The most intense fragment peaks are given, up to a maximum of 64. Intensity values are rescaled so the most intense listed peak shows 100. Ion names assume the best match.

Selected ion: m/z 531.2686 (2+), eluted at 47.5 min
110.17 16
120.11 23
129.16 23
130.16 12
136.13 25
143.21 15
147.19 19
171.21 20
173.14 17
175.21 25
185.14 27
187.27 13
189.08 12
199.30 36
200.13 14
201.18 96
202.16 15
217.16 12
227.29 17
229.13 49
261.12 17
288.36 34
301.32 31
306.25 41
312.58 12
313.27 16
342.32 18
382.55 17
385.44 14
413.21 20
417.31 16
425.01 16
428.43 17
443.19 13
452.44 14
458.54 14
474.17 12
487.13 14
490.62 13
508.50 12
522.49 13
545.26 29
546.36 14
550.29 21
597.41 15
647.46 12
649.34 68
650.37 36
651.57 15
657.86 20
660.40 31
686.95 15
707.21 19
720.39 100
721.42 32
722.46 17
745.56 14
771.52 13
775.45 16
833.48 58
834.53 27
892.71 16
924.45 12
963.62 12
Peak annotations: 175.21 y1 +R, 306.25 y2 +M, 550.29 y4 +ED, 649.34 y5 +V, 720.39 y6 +A, 833.48 y7 +L, 417.31 y7²⁺, 229.13 b2 +DI, 342.32 b3 +L, 413.21 b4 +A, 201.18 a2, 522.49 p-H2O²⁺, 650.37 y5 iso1, 721.42 y6 iso1, 834.53 y7 iso1
ID: DILAVEDMR (99%)
Modified residues: none | Formula: C44H76N12O16S | Error: +0.3 ppm | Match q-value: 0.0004 | Protein match: Ubiquitin carboxyl-terminal hydrolase 25 (USP25, Q9UHP3) | Residues: 978-986 | Observed mass: 1060.523 Da | Residues the ladder does not order: D1-I2, E6-D7

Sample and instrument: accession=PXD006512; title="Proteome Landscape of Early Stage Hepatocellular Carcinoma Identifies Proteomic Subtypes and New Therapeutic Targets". Species: Homo sapiens. Digested with trypsin. Recorded with HCD fragmentation (instrument: Orbitrap Fusion). The fragment scans are low resolution (about ±0.5 m/z).